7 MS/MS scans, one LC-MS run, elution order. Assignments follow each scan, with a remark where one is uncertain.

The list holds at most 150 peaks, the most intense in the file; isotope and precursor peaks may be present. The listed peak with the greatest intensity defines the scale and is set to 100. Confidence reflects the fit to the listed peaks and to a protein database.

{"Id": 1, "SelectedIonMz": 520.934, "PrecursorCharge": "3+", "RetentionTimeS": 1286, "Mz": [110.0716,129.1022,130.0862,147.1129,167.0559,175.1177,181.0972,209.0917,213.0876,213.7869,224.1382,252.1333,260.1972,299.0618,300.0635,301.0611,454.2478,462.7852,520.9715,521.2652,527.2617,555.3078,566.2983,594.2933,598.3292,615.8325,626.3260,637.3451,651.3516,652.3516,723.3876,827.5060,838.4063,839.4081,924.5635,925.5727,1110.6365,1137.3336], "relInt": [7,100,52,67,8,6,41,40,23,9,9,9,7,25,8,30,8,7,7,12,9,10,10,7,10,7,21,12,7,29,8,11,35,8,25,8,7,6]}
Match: DRPASVPDAPTHAAR (almost certain, 99%)
Labelled peaks: 110.0716 immonium H | 175.1177 y1 | 454.2478 y4 | 527.2617 b5 | 555.3078 y5 | 598.3292 a6 | 626.3260 b6 | 652.3516 y6 | 723.3876 b7 | 838.4063 b8 | 839.4081 b8 isotope

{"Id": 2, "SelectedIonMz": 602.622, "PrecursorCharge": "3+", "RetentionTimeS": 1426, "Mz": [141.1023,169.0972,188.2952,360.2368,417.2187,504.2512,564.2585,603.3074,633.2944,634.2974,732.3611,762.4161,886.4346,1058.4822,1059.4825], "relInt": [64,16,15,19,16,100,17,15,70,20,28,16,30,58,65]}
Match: APGSANHIGDGPVEGGQRS (highly likely, 90%)
Labelled peaks: 141.1023 a2 | 169.0972 b2 | 504.2512 y5 | 633.2944 y6 | 634.2974 y6 isotope | 732.3611 y7 | 886.4346 y9 | 1058.4822 y11 | 1059.4825 y11 isotope

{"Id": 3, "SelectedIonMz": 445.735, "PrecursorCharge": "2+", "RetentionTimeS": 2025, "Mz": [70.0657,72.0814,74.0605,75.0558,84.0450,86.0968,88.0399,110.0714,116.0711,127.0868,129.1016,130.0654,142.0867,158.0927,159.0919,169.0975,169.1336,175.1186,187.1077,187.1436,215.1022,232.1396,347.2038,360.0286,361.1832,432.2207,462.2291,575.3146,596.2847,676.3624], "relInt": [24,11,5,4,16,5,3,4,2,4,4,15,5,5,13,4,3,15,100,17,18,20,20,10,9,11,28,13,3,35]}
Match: DVTLDTAR (almost certain, 99%)
Labelled peaks: 72.0814 immonium V | 74.0605 immonium T | 86.0968 immonium L/I | 88.0399 a1 | 158.0927 y1-NH3 | 175.1186 y1 | 187.1077 a2 | 215.1022 b2 | 347.2038 y3 | 462.2291 y4 | 575.3146 y5 | 676.3624 y6

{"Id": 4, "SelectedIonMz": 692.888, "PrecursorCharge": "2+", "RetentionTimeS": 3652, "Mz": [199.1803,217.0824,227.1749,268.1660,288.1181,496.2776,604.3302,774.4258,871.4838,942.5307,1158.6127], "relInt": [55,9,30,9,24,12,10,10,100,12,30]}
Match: LLSEAPGLVEQTK (highly likely, 90%)
Labelled peaks: 199.1803 a2 | 217.0824 internal SE | 227.1749 b2 | 268.1660 internal PGL | 288.1181 internal SEA | 496.2776 b5-H2O | 604.3302 y5 | 774.4258 y7 | 871.4838 y8 | 942.5307 y9 | 1158.6127 y11

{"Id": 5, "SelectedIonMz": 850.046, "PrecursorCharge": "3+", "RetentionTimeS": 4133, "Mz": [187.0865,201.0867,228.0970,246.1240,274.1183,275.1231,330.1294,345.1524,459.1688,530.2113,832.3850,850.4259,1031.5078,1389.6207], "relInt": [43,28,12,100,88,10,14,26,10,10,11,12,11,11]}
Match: SWAEEEAVEQGWDAKGDAKGQGAE (about even, 60%) / something else (about even, 40%)
Labelled peaks: 201.0867 y2-H2O | 246.1240 a2 | 274.1183 b2 | 275.1231 b2 isotope | 330.1294 internal AEE | 345.1524 b3 | 459.1688 internal AEEE | 832.3850 y9 | 1031.5078 y11 | 1389.6207 y14

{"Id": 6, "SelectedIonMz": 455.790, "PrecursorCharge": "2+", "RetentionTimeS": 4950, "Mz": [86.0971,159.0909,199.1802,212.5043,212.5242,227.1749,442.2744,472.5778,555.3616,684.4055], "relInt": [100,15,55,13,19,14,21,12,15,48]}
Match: ILELPGLR (highly likely, 90%)
Labelled peaks: 86.0971 immonium L/I | 199.1802 a2 | 227.1749 b2 | 442.2744 y4 | 555.3616 y5 | 684.4055 y6

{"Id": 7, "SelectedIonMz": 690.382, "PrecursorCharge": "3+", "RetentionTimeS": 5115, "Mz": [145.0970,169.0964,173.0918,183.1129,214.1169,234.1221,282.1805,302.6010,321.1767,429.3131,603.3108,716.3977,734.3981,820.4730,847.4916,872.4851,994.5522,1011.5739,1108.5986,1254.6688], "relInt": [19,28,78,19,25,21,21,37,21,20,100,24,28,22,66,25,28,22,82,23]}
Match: LSDVRVEVLGEGVLPETTR (highly likely, 90%)
Labelled peaks: 183.1129 b2-H2O | 603.3108 y5 | 716.3977 y6 | 872.4851 y8 | 994.5522 b9-NH3 | 1011.5739 b9 | 1254.6688 b12

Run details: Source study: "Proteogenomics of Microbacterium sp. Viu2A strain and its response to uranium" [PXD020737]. The specimen is from Microbacterium sp. Conditions of this sample: strain: Viu2A. Protease for the digest: trypsin. Instrument: Q Exactive HF.